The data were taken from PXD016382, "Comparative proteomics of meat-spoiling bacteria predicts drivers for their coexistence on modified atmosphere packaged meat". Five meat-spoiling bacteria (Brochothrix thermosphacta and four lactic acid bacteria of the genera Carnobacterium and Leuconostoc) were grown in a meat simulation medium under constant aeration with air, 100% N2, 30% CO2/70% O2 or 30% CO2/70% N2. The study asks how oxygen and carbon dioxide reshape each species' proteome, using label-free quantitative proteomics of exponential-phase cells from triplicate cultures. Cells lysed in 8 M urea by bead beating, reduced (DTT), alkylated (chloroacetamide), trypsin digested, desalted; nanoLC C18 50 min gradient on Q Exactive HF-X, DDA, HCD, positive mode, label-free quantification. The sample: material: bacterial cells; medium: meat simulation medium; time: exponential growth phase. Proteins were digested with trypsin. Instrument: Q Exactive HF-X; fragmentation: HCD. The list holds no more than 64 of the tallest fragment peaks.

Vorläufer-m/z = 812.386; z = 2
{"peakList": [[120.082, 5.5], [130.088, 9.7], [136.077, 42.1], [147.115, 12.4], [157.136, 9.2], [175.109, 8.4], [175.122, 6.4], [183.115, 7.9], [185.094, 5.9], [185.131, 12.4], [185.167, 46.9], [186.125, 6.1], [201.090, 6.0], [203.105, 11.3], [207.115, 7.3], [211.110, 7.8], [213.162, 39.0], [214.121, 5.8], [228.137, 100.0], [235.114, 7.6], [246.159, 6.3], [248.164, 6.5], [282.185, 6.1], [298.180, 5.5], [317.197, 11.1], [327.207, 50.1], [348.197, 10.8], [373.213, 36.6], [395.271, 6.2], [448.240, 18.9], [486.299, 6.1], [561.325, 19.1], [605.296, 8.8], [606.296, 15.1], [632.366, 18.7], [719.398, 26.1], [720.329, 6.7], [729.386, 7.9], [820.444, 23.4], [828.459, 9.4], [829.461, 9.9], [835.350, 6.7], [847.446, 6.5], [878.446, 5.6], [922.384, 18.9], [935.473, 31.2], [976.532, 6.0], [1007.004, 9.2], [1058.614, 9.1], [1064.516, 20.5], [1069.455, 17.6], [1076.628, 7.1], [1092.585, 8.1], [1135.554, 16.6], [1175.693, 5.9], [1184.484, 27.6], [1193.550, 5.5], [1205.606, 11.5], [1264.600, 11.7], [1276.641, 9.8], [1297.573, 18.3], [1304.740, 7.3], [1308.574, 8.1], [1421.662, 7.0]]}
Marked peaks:
228.137 b2
327.207 b3
1184.484 y10
922.384 y8
1297.573 y11
1069.455 y9
147.115 y1
130.088 y1-NH3
605.296 y5
211.110 b2-NH3
720.329 y6
835.350 y7
248.164 y2
120.082 immonium F
Rank 1: LNVLDFSDDDQNTK, 0.45 or LNVLDFSDDNQDTK, 0.45
The evidence is split between these peptides.
Neutral mass: 1622.757 Da
Likely also present: LAYADNFVDQLPEK (2+, m/z 811.92): b2 185.131, b3 348.197, y3 373.213, y4 486.299, y6 729.386, y7 828.459